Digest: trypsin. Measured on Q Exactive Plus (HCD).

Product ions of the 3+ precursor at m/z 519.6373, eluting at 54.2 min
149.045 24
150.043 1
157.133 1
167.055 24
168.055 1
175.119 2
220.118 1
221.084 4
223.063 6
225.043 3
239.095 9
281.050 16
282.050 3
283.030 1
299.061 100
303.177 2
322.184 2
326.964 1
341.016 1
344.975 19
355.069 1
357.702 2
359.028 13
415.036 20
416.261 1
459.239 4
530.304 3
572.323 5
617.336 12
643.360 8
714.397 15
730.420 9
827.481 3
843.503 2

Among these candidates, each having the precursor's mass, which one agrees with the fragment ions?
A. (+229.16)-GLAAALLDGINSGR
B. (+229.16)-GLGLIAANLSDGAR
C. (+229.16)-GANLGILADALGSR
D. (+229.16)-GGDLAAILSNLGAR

It is D, (+229.16)-GGDLAAILSNLGAR. Tally of matched b and y ions: 1 for A, 2 for B, 1 for C and 12 for D.

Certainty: 0.99
Fragment ions:
mz,ion
175.12,y1+
303.18,y3+
416.26,y4+
530.30,y5+
617.34,y6+
730.42,y7+
843.50,y8+
459.24,b3+
572.32,b4+
643.36,b5+
714.40,b6+
827.48,b7+